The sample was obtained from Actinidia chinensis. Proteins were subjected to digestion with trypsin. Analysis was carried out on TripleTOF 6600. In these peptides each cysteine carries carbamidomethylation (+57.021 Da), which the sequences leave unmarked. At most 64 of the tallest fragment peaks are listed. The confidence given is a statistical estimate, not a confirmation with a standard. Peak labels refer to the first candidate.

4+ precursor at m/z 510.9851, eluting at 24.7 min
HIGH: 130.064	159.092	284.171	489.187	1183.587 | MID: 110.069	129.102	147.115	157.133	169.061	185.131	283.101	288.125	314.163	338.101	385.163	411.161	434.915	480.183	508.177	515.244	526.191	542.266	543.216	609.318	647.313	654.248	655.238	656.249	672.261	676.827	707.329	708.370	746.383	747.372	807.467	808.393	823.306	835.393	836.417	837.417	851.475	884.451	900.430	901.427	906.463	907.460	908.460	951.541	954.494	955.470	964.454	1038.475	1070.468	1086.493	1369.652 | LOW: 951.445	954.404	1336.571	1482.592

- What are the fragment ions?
  y1 at 147.115, y2 at 284.171, y5 at 647.313, y6 at 746.383, y8 at 954.494, y10 at 1183.587, y11 at 1369.652, b5 at 543.216, b6 at 672.261, y1-H2O at 129.102, y11-NH3++ at 676.827, b2-H2O at 169.061, b3-H2O at 283.101, b4-H2O at 411.161, b5-NH3 at 526.191, b6-H2O at 654.248, b6-NH3 at 655.238, immonium H at 110.069, immonium W at 159.092

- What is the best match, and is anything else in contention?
  EGNQNEWTQAHVFTDHK
Chance of being right: 99%

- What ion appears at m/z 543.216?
  m/z 543.216: b5, the first 5 residues (EGNQN), charge 1+.

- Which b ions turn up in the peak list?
  b5 and b6.

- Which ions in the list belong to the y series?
  y1, y2, y5, y6, y8, y10 and y11.